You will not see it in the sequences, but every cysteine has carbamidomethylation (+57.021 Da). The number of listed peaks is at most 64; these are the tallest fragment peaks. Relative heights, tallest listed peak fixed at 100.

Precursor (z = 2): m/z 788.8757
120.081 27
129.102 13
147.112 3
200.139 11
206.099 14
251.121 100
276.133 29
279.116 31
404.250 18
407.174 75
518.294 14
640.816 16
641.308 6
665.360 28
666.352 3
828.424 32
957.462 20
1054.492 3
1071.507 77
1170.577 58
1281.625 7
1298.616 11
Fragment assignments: 251.121 -> a2, 1071.507 -> y9, 407.174 -> b3, 1170.577 -> y10, 828.424 -> y7, 279.116 -> b2, 276.133 -> int FQ, 665.360 -> y6, 120.081 -> immonium F, 957.462 -> y8, 404.250 -> y4, 640.816 -> y11-H2O++, 518.294 -> y5, 129.102 -> y1-H2O, 641.308 -> y11-NH3++, 147.112 -> y1
Top candidate: MFQVNEYFNGTVK
Reliability: firm
Modifications: none | Elemental formula: C72H105N17O21S | Cleavages seen: 9 of 12 | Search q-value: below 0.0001 | Protein match: Pyrimidine/purine nucleoside phosphorylase (ppnP, Q88F51) | Neutral mass: 1575.737 Da | Order not shown by the fragments: M1-F2, G10-V12

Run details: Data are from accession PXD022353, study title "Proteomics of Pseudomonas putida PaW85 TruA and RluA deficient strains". Taxonomy: Pseudomonas putida KT2440. The sample: strain: PaW85 (KT2440 isogenic); material: whole cells; genotype: wild type; medium: M9 glucose + casamino acids; time: mid-log phase. Proteins were digested with trypsin. Acquisition instrument: LTQ Orbitrap XL.